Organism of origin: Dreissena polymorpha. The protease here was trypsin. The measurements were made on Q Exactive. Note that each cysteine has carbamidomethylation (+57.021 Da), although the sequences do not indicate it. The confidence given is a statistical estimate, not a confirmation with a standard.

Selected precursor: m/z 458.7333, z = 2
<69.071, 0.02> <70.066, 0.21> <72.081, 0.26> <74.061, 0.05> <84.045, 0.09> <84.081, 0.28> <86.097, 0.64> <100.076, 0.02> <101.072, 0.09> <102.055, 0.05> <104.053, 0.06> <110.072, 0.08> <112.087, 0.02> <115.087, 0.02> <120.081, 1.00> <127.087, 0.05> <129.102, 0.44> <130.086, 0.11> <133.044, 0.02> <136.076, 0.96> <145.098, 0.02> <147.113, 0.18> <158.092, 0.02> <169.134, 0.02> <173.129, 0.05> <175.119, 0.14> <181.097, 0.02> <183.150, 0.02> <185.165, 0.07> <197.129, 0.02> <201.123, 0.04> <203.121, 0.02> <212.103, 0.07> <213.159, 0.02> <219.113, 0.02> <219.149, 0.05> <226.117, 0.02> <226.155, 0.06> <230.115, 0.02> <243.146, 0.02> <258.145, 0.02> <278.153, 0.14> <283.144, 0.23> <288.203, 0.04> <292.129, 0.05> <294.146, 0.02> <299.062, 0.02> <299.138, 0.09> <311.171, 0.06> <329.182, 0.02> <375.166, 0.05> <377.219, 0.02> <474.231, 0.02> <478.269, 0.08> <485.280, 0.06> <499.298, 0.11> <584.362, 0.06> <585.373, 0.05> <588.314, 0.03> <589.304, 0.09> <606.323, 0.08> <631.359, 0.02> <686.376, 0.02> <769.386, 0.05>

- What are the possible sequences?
  FYQTVMK (confidence 99%)

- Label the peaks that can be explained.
  147.11	y1
278.15	y2
377.22	y3
478.27	y4
606.32	y5
769.39	y6
129.10	y1-H2O
130.09	y1-NH3
588.31	y5-H2O
589.30	y5-NH3
283.14	a2
173.13	TV-CO internal
201.12	TV internal
212.10	QT-H2O internal
230.12	QT internal
292.13	YQ internal
311.17	QTV-H2O internal
329.18	QTV internal
72.08	V immonium
74.06	T immonium
84.05	Q-NH3 immonium
84.08	K-NH3 immonium
101.07	Q immonium
104.05	M immonium
120.08	F immonium
136.08	Y immonium

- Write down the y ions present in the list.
  y1, y2, y3, y4, y5 and y6.

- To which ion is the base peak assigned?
  At m/z 120.081: F immonium, corresponding to the immonium ion of phenylalanine.